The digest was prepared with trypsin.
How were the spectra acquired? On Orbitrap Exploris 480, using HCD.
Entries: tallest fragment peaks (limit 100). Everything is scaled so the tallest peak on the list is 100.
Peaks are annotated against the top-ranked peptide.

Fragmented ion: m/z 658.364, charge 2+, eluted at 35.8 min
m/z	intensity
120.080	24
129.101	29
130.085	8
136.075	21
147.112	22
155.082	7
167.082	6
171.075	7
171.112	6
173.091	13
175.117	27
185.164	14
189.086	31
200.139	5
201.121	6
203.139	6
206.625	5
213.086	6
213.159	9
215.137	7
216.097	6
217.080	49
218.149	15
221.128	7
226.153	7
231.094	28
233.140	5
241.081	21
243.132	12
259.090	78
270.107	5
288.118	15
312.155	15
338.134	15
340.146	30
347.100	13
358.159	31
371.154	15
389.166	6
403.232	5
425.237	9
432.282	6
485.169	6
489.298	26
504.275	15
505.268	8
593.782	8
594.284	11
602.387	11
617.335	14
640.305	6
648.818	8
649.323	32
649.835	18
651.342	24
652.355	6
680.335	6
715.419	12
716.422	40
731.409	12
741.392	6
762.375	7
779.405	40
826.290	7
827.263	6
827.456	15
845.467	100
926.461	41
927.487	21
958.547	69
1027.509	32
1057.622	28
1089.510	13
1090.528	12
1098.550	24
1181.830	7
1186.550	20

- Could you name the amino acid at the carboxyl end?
  It is lysine (K).

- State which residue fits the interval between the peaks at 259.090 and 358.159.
  The step is 99.069; valine (V) has residue mass 99.068 and matches it.

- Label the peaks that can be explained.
  129.101 (y(1)-H2O), 130.085 (y(1)-NH3), 147.112 (y(1)), 171.112 (internal LG), 185.164 (internal VI-CO), 200.139 (y(2)-H2O), 201.121 (y(2)-NH3), 213.159 (internal VI), 215.137 (internal TI), 218.149 (y(2)), 231.094 (a(2)), 241.081 (b(2)-H2O), 243.132 (internal IE), 259.090 (b(2)), 340.146 (b(3)-H2O), 358.159 (b(3)), 432.282 (y(4)), 489.298 (y(5)), 602.387 (y(6)), 649.835 (precursor-NH3++), 716.422 (y(7)), 827.456 (y(8)-H2O), 845.467 (y(8)), 958.547 (y(9)), 1057.622 (y(10)), 1098.550 (b(10))

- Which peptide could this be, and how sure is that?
  1) EEVIENLGTIAK [90%]
Further peaks fit a co-eluting peptide: SEATFQFTVER (2+), giving 175.117 (y(1)), 217.080 (b(2)), 288.118 (b(3)), 389.166 (b(4)), 504.275 (y(4)), 651.342 (y(5)), 926.461 (y(7)), 1027.509 (y(8))